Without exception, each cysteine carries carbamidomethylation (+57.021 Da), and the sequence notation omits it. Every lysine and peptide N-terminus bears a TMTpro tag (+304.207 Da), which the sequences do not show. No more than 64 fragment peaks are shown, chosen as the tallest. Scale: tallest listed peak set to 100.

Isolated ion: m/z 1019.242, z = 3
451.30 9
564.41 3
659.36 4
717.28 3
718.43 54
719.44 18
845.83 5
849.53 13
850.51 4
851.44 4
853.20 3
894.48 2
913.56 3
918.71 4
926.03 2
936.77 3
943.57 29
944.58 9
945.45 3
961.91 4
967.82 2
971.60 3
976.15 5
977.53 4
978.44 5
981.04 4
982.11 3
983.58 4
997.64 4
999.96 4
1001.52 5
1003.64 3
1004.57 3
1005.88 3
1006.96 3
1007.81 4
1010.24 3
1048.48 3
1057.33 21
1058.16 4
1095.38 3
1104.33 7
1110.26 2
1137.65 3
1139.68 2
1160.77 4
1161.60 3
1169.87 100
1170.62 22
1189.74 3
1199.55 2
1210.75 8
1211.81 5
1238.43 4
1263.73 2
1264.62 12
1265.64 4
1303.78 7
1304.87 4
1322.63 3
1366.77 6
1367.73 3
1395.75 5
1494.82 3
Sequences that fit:
* GPTVGGGLPGIGVQGLEGN[+0.9840]LQMPGIK: moderate
* GPTVGGGLPGIGVQGLEGNLQ[+0.9840]MPGIK: very weak
Observed mass: 3054.704 Da
Assigned peaks, assuming the first: 451.30: y1, 564.41: y2, 659.36: b4, 718.43: y4, 719.44: y4 iso1, 849.53: y5, 850.51: y5 iso1, 926.03: b18++, 943.57: b8, 944.58: b8 iso1, 977.53: y6, 983.58: b19++, 1057.33: y18++, 1169.87: b22++, 1210.75: b11, 1211.81: b11 iso1, 1366.77: b13, 1367.73: b13 iso1, 1494.82: b14

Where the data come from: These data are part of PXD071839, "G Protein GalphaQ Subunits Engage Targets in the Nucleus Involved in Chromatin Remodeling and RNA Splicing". Origin (species): Homo sapiens. Sample details: strain: HEK293A; material: cells; extract: streptavidin pulldown of biotinylated proteins; multiplexed conditions: Galphaq(Q209L)-TurboID, Galphaq(wild type)-TurboID, TurboID-CaaX control. Proteolysis was carried out with trypsin. Tandem mass spectra were obtained on Orbitrap Fusion by means of CID fragmentation. The fragment scans are low resolution (about ±0.5 m/z).